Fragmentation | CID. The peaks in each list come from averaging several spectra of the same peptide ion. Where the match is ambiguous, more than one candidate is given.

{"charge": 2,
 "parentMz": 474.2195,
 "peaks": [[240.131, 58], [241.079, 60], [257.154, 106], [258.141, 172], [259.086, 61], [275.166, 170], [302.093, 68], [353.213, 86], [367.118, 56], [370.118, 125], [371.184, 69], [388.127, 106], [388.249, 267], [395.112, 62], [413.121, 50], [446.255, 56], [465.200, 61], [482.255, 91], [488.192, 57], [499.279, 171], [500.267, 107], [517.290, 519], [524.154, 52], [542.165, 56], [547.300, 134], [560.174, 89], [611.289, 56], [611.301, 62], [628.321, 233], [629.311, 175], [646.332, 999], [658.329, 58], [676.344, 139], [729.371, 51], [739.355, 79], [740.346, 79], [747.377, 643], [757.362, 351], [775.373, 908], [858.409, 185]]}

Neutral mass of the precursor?
946.424 Da, i.e. (m/z − 1.00728) × 2.

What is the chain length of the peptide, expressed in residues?
Peptide length = 8 residues.

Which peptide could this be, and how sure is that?
GDEEELQK, very high

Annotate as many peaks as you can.
  275.166 y2
  388.249 y3
  517.290 y4
  646.332 y5
  775.373 y6
  302.093 b3
  560.174 b5
  257.154 y2-H2O
  258.141 y2-NH3
  499.279 y4-H2O
  500.267 y4-NH3
  628.321 y5-H2O
  757.362 y6-H2O
  413.121 b4-H2O
  542.165 b5-H2O
  241.079 int. EE-H2O
  259.086 int. EE
  370.118 int. EEE-H2O
  371.184 int. ELQ
  388.127 int. EEE